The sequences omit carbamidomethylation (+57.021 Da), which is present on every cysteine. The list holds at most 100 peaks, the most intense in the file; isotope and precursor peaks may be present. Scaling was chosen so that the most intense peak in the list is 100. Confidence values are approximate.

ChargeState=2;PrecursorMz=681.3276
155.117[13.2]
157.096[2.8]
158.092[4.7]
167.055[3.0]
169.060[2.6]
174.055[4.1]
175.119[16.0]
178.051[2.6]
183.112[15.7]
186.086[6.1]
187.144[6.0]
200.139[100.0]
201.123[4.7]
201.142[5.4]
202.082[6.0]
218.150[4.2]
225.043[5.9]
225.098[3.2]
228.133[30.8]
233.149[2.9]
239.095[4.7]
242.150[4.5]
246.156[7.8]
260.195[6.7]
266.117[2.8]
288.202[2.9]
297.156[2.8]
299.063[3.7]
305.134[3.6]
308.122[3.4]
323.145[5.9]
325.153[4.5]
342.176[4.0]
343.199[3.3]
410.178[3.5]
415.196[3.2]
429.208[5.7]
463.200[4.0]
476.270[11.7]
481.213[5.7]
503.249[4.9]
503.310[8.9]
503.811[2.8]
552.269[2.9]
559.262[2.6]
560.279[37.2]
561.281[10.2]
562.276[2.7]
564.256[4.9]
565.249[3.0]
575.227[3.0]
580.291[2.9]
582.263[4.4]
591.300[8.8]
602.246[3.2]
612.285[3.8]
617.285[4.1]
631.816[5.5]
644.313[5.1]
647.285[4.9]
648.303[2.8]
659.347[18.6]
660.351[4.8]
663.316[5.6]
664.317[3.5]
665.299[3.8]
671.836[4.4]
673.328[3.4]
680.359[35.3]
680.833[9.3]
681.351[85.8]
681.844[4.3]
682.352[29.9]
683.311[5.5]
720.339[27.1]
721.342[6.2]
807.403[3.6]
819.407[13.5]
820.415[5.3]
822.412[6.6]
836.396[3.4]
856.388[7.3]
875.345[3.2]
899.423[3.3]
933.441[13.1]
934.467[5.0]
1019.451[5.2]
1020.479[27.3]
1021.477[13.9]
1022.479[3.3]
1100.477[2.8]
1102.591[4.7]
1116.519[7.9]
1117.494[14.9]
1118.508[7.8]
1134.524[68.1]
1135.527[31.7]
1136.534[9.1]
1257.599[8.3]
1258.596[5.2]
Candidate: NINSNVEDSELK (99%)
Modified residues: none | Formula: C55H92N16O24 | Calculated mass: 1360.6470 Da | Precursor mass error: -4.7 ppm | Share of listed intensity explained: 43% | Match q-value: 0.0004 | Observed mass: 1360.641 Da
Peak annotations:
200.139 a2
201.142 a2 isotope
202.082 internal NS
228.133 b2
260.195 y2
325.153 b3-NH3
342.176 b3
429.208 b4
476.270 y4
591.300 y5
720.339 y6
721.342 y6 isotope
819.407 y7
820.415 y7 isotope
933.441 y8
1020.479 y9
1021.477 y9 isotope
1022.479 y9 2nd isotope
1116.519 y10-H2O
1117.494 y10-NH3
1134.524 y10
1135.527 y10 isotope
1136.534 y10 2nd isotope

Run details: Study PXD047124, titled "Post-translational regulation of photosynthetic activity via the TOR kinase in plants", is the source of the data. The sample originates from Nicotiana benthamiana. Conditions of this sample: material: leaf; treatment: biotin labelling; time: 2 h; extract: streptavidin enrichment of biotinylated proteins. Enzyme used for proteolysis: trypsin. Tandem mass spectra were obtained on Q Exactive by means of HCD fragmentation.